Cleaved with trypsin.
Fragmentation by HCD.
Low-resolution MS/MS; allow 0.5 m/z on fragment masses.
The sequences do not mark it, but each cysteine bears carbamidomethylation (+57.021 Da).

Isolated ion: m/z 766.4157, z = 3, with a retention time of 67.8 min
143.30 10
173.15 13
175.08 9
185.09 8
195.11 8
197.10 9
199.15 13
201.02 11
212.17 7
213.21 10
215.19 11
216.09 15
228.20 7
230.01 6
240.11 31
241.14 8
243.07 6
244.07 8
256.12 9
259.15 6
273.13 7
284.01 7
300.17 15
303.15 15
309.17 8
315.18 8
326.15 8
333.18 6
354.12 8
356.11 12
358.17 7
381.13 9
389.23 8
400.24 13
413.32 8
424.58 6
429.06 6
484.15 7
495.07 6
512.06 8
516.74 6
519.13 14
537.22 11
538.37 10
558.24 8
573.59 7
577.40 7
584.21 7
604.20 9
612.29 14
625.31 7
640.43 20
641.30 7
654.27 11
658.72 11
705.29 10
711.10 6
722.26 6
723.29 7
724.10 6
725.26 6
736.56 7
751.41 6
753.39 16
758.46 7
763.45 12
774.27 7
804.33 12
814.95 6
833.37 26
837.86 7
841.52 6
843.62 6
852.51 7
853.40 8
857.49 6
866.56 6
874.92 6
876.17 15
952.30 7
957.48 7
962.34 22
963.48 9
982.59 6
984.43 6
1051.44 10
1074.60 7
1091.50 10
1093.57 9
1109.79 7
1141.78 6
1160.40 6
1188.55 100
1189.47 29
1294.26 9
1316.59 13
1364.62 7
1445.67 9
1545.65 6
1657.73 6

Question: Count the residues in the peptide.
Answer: It has 19 residues.

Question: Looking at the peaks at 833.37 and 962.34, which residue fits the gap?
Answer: Observed 128.97, residue mass 129.04, matched to glutamate (E).

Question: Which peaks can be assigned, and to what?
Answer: y1 +R 175.08, y3 +SA 333.18, y4 +W 519.13, y5 +W 705.29, y6 +Q 833.37, y7 +E 962.34, y8 +E 1091.50, y9 +P 1188.55, y10 +K 1316.59, y10^2+ 658.72, y11 +E 1445.67, y11^2+ 723.29, y13 +IV 1657.73, b6 640.43, b7 +I 753.39, b8 +V 852.51, b10 +EK 1109.79, b11^2+ +P 604.20, y2-18 228.20, a4 400.24, a6 612.29, b6 isotope 641.30, y7 isotope 963.48, y9 isotope 1189.47

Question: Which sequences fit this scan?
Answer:
1. KGEILVIVEKPEEQWWSAR (0.98)

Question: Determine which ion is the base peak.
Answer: m/z 1188.55 is identified as y9, representing the last 9 residues (PEEQWWSAR), charge 1+.

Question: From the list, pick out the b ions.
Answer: b6, b7, b8, b10 and b11.

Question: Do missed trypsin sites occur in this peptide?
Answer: The peptide has 1, after K1.